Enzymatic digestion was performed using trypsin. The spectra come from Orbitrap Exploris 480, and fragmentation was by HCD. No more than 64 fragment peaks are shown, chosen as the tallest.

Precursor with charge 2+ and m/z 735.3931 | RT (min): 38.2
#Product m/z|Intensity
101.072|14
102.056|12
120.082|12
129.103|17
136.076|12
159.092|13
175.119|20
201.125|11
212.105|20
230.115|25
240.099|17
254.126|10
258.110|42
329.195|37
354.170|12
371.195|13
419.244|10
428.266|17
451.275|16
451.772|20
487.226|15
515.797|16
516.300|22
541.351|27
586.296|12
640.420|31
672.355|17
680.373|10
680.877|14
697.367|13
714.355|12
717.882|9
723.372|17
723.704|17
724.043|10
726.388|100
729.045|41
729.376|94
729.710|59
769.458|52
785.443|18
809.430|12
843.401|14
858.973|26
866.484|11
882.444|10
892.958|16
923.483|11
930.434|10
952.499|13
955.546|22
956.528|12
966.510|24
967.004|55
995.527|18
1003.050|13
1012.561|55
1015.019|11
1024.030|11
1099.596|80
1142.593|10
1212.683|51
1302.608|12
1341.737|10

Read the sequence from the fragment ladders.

The precursor sits at m/z 735.3931 with charge 2+, so the neutral mass is 1468.772 Da.

Reading the y ions from the C-terminus, with water plus a proton (19.018) as the start:
y1 175.119: +156.101 = R
y3 329.195: +154.076 = a gap, perhaps G + P
y4 428.266: +99.071 = V
y5 541.351: +113.085 = L/I
y6 640.420: +99.069 = V
y7 769.458: +129.038 = E
y8 955.546: +186.088 = W
y9 1012.561: +57.015 = G
y10 1099.596: +87.035 = S
y11 1212.683: +113.087 = L/I
y12 1341.737: +129.054 = E
Remainder from the last y ion to MH+: 128.04 = Q

For the b series, read from the N-terminus and start from a proton (1.007):
b2 258.110: +257.103 = a gap, perhaps A + W, or E + Q
b3 371.195: +113.085 = L/I

That gives QELSGWEVLV[gap 154.076]R; these steps do not settle the rest. Mass does not tell L from I, so L stands for either.

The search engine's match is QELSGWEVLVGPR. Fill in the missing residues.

154.076: GP, 154.074 by calculation
The whole peptide comes to 1468.767 Da, against 1468.772 measured.

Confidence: confident
Explained peaks:
* 101.07 = a1
* 102.06 = immonium E
* 159.09 = immonium W
* 175.12 = y1
* 201.13 = int LS
* 230.12 = a2
* 240.10 = b2-H2O
* 258.11 = b2
* 329.20 = y3
* 354.17 = b3-NH3
* 371.20 = b3
* 428.27 = y4
* 541.35 = y5
* 640.42 = y6
* 726.39 = p-H2O 2+
* 769.46 = y7
* 955.55 = y8
* 995.53 = y9-NH3
* 1012.56 = y9
* 1099.60 = y10
* 1212.68 = y11
* 1341.74 = y12